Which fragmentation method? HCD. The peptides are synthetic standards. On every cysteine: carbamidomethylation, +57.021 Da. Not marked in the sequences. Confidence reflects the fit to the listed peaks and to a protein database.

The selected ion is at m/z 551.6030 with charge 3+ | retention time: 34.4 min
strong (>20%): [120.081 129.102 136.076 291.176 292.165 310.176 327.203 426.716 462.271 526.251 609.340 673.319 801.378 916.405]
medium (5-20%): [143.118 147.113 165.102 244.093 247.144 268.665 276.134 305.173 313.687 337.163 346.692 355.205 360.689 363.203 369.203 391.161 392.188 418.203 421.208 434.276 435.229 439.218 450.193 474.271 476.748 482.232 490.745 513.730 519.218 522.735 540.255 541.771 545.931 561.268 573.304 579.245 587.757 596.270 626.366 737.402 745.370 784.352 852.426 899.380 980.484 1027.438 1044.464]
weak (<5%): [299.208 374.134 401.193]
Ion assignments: 147.113 = y1, 310.176 = y2, 439.218 = y3, 526.251 = y4, 673.319 = y5, 337.163 = y5++, 801.378 = y6, 401.193 = y6++, 916.405 = y7, 1044.464 = y8, 522.735 = y8++, 596.270 = y9++, 745.370 = y12++, 292.165 = b2, 363.203 = b3, 462.271 = b4, 609.340 = b5, 305.173 = b5++, 737.402 = b6, 369.203 = b6++, 852.426 = b7, 426.716 = b7++, 980.484 = b8, 490.745 = b8++, 129.102 = y1-H2O, 421.208 = y3-H2O, 784.352 = y6-NH3, 392.188 = y6-H2O++, 899.380 = y7-NH3, 450.193 = y7-NH3++, 1027.438 = y8-NH3, 513.730 = y8-H2O++, 587.757 = y9-NH3++, 360.689 = b6-NH3++, 418.203 = b7-NH3++, 482.232 = b8-NH3++, 434.276 = a4, 545.931 = prec-NH3+++, 244.093 = QD internal, 247.144 = VF internal, 276.134 = FQ internal, 299.208 = KAV internal, 391.161 = FQD internal, 519.218 = FQDQ internal, 120.081 = immonium F, 136.076 = immonium Y
Candidate: YKAVFQDQFSEYK
Certainty: 99%
Theoretical neutral mass: 1651.7882 Da
Error: -0.6 ppm
Bonds covered: 12 of 12